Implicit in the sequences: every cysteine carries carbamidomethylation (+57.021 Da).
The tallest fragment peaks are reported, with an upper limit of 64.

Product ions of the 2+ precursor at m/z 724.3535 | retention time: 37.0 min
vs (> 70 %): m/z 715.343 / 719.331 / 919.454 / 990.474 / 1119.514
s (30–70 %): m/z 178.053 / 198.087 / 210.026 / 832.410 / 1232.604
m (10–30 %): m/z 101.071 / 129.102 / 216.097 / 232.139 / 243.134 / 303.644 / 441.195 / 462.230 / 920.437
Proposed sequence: LVDEFDLDTAPGR (more likely than not)
Fragment assignments: 232.14 = y2, 719.33 = b6, 832.41 = b7, 1119.51 = b10, 715.34 = precursor-H2O²⁺

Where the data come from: Organism of origin: Amycolatopsis mediterranei S699. Sample details: material: cells. Digestion enzyme: trypsin. Data were collected on Q Exactive.